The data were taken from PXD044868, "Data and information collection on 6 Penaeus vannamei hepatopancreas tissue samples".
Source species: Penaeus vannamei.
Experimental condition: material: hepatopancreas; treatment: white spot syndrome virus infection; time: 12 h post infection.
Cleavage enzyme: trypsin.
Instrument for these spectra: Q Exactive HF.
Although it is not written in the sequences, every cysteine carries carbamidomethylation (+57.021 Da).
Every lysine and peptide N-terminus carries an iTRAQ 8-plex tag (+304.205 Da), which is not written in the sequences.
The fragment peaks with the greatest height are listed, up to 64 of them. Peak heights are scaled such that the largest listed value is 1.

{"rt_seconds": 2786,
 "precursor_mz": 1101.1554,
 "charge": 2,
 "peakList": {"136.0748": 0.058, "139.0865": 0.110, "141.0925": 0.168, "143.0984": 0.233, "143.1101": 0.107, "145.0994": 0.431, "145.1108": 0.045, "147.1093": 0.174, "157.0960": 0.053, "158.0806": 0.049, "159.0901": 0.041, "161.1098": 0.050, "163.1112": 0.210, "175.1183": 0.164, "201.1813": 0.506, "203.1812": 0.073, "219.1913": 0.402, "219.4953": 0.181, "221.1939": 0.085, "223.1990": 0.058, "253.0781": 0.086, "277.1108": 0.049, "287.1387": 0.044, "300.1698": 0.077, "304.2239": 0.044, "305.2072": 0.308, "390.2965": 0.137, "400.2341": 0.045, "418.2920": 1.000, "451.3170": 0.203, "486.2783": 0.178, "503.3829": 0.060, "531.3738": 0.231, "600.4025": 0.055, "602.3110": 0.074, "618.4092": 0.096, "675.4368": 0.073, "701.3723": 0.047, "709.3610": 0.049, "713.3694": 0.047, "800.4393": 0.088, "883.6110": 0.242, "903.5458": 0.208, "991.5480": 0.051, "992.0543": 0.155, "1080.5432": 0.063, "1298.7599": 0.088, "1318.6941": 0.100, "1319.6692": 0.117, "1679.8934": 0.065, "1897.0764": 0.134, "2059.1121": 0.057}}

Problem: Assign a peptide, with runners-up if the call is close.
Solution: LLSGLDWNDKK
Estimated confidence: very high, 99%
Other candidates: n/a

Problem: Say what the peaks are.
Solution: Imm-W (159.09), a1 (390.30), b1 (418.29), y1 (451.32), a2 (503.38), b2 (531.37), b3-H2O (600.40), b3 (618.41), b4 (675.44), y2 (883.61), b6 (903.55), y5 (1298.76), b9 (1318.69)